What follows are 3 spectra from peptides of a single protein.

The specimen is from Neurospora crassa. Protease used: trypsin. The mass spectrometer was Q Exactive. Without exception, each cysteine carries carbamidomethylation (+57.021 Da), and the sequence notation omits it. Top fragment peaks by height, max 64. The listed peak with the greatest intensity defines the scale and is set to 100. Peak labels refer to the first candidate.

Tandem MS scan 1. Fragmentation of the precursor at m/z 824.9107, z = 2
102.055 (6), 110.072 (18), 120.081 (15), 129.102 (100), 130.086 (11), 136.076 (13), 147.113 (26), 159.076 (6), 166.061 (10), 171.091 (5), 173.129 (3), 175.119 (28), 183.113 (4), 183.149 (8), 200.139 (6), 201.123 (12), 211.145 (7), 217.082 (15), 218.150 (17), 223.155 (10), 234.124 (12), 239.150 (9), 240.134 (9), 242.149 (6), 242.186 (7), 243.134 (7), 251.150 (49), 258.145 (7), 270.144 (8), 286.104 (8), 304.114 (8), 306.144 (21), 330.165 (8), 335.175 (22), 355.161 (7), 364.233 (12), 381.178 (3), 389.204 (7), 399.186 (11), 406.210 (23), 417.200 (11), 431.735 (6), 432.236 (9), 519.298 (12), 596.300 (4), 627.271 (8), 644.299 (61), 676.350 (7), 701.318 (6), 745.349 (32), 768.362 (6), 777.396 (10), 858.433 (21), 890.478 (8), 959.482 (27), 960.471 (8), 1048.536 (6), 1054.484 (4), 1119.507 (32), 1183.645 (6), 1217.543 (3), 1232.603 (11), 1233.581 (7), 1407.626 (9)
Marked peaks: y1 (147.11), y2 (218.15), y6 (676.35), y7 (777.40), y7^2+ (389.20), y8 (890.48), y10 (1048.54), y13 (1407.63), y14^2+ (768.36), b2 (242.19), y1-H2O (129.10), y1-NH3 (130.09), y2-H2O (200.14), y2-NH3 (201.12), y3-NH3 (330.17), E immonium (102.06)
Interpretation: IKDEDSALTSLEEAK
Reliability: 90%

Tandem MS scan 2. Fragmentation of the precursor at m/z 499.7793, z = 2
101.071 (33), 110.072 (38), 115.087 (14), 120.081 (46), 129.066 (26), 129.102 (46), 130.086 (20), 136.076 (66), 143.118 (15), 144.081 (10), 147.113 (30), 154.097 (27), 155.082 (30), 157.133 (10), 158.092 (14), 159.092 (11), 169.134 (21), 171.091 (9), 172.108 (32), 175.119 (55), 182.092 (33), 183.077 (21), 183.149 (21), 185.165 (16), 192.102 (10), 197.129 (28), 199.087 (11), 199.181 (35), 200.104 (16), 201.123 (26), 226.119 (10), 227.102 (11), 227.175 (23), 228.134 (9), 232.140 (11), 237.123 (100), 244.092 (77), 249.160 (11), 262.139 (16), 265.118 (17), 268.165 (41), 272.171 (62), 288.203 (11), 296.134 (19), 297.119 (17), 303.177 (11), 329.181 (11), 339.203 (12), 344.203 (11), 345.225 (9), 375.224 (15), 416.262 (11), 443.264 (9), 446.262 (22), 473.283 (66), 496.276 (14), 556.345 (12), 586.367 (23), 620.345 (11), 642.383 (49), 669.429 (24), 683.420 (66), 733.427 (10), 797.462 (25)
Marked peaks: y1 (147.11), y2 (262.14), y3 (375.22), y4 (446.26), y6 (642.38), b2 (129.07), b3 (244.09), y1-H2O (129.10), y1-NH3 (130.09), a2 (101.07)
Interpretation: AGDLPVALDK
Reliability: 99%

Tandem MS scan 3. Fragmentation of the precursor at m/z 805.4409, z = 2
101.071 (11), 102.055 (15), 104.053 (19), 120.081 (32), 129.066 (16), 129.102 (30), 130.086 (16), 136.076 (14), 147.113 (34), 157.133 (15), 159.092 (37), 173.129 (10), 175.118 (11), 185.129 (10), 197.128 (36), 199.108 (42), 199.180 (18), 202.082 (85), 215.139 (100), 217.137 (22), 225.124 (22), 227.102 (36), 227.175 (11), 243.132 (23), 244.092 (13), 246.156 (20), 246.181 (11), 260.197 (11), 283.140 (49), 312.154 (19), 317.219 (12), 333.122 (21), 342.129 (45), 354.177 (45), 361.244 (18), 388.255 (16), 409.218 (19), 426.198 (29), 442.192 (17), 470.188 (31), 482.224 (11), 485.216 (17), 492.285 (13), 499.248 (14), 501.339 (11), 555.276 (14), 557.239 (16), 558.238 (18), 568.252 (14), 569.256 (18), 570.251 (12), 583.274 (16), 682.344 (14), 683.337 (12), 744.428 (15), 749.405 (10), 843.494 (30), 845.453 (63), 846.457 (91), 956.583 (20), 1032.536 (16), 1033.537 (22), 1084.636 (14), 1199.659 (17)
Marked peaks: y1 (147.11), y2 (246.18), y3 (317.22), y4 (388.26), y5 (501.34), y7 (744.43), y8 (843.49), y9 (956.58), y11 (1084.64), y12 (1199.66), b2 (185.13), b6 (583.27), y1-H2O (129.10), y1-NH3 (130.09), a2 (157.13), a6 (555.28), E immonium (102.06)
Interpretation: LAPEDGAIVNELAAVK
Reliability: 99%

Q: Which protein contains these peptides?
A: 41 kDa peptidyl-prolyl cis-trans isomerase (cyp41, Q9P3X9).

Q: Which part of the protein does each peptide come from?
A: AGDLPVALDK (235-244), IKDEDSALTSLEEAK (325-339), LAPEDGAIVNELAAVK (341-356).

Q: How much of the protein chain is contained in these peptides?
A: They cover 11% of the protein, 41 of its 375 residues.